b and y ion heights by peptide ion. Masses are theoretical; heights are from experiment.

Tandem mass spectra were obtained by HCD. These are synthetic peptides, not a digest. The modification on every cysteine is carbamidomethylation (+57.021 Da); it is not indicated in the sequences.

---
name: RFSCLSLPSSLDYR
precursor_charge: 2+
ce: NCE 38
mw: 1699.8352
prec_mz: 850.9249
mz: [175.119,304.177,338.182,391.209,453.209,551.240,566.293,653.325,664.324,682.337,740.357,751.356,837.410,864.440,950.494,1037.526,1048.524,1135.556,1150.610,1248.641,1310.641,1363.667,1397.673,1526.731,1544.741]
abundance: [15,1,100,1,1,1,1,1,2,1,1,5,10,10,2,3,1,2,2,2,1,31,3,1,2]
assignment: ["y1","b2","y2","b3","y3","b4","y4","y5","b5","b12^2+","y6","b6","y7","b7","y8","y9","b9","b10","y10","b11","y11","b12","y12","b13","y13"]

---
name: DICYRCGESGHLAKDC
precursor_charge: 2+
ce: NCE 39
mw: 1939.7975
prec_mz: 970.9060
mz: [179.048,229.118,294.075,389.149,422.170,493.208,606.292,617.253,668.264,708.313,724.806,743.350,760.324,868.344,881.885,887.404,925.365,1054.408,1141.440,1198.462,1335.521,1448.604,1519.642]
abundance: [16,11,37,21,49,26,7,3,27,15,4,4,2,4,2,2,5,22,12,100,20,5,2]
assignment: ["y1","b2","y2","b3","y3","y4","y5","y11^2+","b11^2+","b5","b12^2+","y6","b13^2+","b6","b15^2+","y8","b7","b8","b9","b10","b11","b12","b13"]

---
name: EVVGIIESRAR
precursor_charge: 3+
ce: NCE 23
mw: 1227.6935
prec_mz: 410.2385
mz: [175.119,229.118,245.148,309.670,328.187,366.212,422.754,451.264,489.289,500.799,550.333,827.451]
abundance: [1,5,3,2,1,27,10,100,1,57,2,1]
assignment: ["y1","b2","y4^2+","y5^2+","b3","y6^2+","y7^2+","y8^2+","y4","y9^2+","y10^2+","b8"]

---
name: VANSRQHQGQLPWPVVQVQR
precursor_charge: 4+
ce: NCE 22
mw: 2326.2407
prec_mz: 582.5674
mz: [171.113,175.119,265.656,285.156,303.178,315.190,402.246,407.215,413.251,439.565,501.592,530.305,533.943,553.776,557.974,566.966,610.318,629.373,658.845,728.441,743.398,751.884,825.494,849.945,963.508]
abundance: [3,3,2,5,5,11,10,5,64,8,22,23,11,8,3,5,58,49,14,11,4,100,31,21,3]
assignment: ["b2","y1","y4^2+","b3","y2","y5^2+","y3","b11^3+","y7^2+","b12^3+","b13^3+","y4","b14^3+","b10^2+","y14^3+","b15^3+","b11^2+","y5","b12^2+","y6","y19^3+","b13^2+","y7","b15^2+","b17^2+"]

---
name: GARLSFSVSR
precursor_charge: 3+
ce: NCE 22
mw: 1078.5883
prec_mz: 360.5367
mz: [129.066,175.119,181.113,224.629,243.145,262.151,285.167,298.164,316.679,361.219,398.251,448.251,476.272,485.283,511.791,595.320,632.352,682.352,719.383]
abundance: [1,6,4,10,5,53,6,5,5,68,5,100,7,38,1,13,28,1,15]
assignment: ["b2","y1","y3^2+","y4^2+","b5^2+","y2","b3","y5^2+","b6^2+","y3","b4","y4","y8^2+","b5","y9^2+","y5","b6","y6","b7"]

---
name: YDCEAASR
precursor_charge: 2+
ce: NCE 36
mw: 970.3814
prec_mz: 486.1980
mz: [175.119,262.151,279.098,333.188,347.153,404.225,439.128,533.268,693.298,808.325]
abundance: [23,13,19,25,3,81,6,51,100,79]
assignment: ["y1","y2","b2","y3","y6^2+","y4","b3","y5","y6","y7"]

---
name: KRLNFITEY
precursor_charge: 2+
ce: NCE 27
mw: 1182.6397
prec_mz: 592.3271
mz: [182.081,285.203,311.124,330.203,386.745,398.287,412.171,437.269,501.790,512.330,525.255,659.399,672.324,772.483,873.531,1002.573,1055.552]
abundance: [39,4,15,4,12,2,22,19,79,9,2,27,1,100,48,38,2]
assignment: ["y1","b2","y2","b5^2+","b6^2+","b3","y3","b7^2+","b8^2+","b4","y4","b5","y5","b6","b7","b8","y8"]

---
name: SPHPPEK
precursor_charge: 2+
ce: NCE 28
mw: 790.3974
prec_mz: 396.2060
mz: [147.113,185.092,235.634,276.155,304.164,322.151,323.153,352.690,373.208,419.204,470.261,516.257,607.320,645.299,704.373]
abundance: [16,15,4,2,100,21,3,16,10,3,85,1,16,9,1]
assignment: ["y1","b2","y4^2+","y2","y5^2+","b3","b6^2+","y6^2+","y3","b4","y4","b5","y5","b6","y6"]

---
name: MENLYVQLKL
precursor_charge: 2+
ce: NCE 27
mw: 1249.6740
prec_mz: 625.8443
mz: [132.102,260.197,261.090,373.281,375.133,488.217,501.340,600.408,651.281,750.349,763.471,876.555,878.408,990.598,1119.641]
abundance: [7,37,79,15,70,23,28,45,11,8,92,35,4,100,35]
assignment: ["y1","y2","b2","y3","b3","b4","y4","y5","b5","b6","y6","y7","b7","y8","y9"]

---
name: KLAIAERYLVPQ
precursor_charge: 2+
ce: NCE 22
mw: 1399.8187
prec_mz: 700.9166
mz: [147.076,242.186,244.129,313.223,343.198,426.307,497.345,529.821,579.356,619.345,626.387,627.882,636.869,775.446,782.488,904.489,945.552,975.526,1058.636,1088.610,1157.704,1159.647,1272.731]
abundance: [2,2,100,1,8,3,1,2,19,1,1,8,1,1,1,2,1,5,7,2,72,6,3]
assignment: ["y1","b2","y2","b3","y3","b4","b5","b9^2+","b10^2+","y5","b6","b11^2+","y11^2+","y6","b7","y7","b8","y8","b9","y9","b10","y10","y11"]

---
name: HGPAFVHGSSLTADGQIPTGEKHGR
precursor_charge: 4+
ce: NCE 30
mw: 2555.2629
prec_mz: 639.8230
mz: [175.119,195.088,369.199,373.690,402.201,441.233,497.775,510.246,545.775,596.299,609.314,631.817,683.347,683.358,689.331,717.842,733.871,746.373,781.871,784.406,790.413,838.413,877.445,881.459,905.956,994.543]
abundance: [3,12,3,11,3,64,9,5,11,18,17,12,10,10,28,18,10,4,49,10,3,5,4,100,16,5]
assignment: ["y1","b2","y3","b7^2+","b8^2+","y8^2+","y9^2+","b5","b11^2+","b12^2+","b6","b13^2+","y13^2+","y6","b14^2+","b15^2+","y14^2+","b7","b16^2+","y7","y15^2+","b17^2+","y17^2+","y8","y18^2+","y9"]

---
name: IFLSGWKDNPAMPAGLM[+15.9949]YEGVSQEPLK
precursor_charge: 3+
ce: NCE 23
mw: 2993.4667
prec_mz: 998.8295
mz: [147.113,260.197,261.160,357.250,374.244,461.276,486.292,518.297,531.274,579.801,614.351,615.319,648.811,680.840,701.383,704.377,729.366,733.863,764.884,793.395,800.451,817.908,832.472,849.937,857.473,883.429,923.455,947.499,967.474,986.515,1004.987,1061.542,1069.508,1098.019,1146.056,1147.553,1149.579,1229.631,1239.096,1267.606,1296.614,1311.122,1319.620,1360.672,1367.664,1368.146,1409.698,1441.199,1466.720,1528.762,1537.757,1585.783,1634.809,1698.867,1765.850]
abundance: [3,1,14,15,4,2,3,1,2,4,2,14,3,6,18,7,2,2,1,3,3,100,1,2,19,12,2,1,5,12,1,9,1,1,2,1,16,11,1,2,10,5,1,38,2,4,2,1,7,2,3,1,21,1,2]
assignment: ["y1","y2","b2","y3","b3","b4","y4","b5","b9^2+","b10^2+","y5","b11^2+","y11^2+","b12^2+","y6","b6","b13^2+","y13^2+","b14^2+","b15^2+","y7","y15^2+","b7","b16^2+","y8","y16^2+","b17^2+","b8","y18^2+","y9","b18^2+","b9","b19^2+","b20^2+","y21^2+","b21^2+","y10","b11","y22^2+","y23^2+","y11","y24^2+","b24^2+","b12","y25^2+","b25^2+","y12","y26^2+","y13","b14","y14","b15","y15","b16","y16"]

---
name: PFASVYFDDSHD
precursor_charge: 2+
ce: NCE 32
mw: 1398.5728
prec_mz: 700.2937
mz: [134.045,245.128,271.104,316.166,358.136,403.198,473.163,588.190,735.258,898.321,997.390,1084.422,1155.459,1302.527]
abundance: [8,100,44,66,40,24,29,30,49,81,24,34,52,22]
assignment: ["y1","b2","y2","b3","y3","b4","y4","y5","y6","y7","y8","y9","y10","y11"]

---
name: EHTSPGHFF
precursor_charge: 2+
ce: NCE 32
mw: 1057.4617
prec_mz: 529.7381
mz: [166.086,267.109,313.155,368.156,373.664,447.199,450.214,455.188,465.217,507.235,604.288,609.263,691.320,746.322,792.367]
abundance: [16,100,34,13,43,13,17,7,16,7,67,29,28,17,28]
assignment: ["y1","b2","y2","b3","b7^2+","b8^2+","y3","b4","y8^2+","y4","y5","b6","y6","b7","y7"]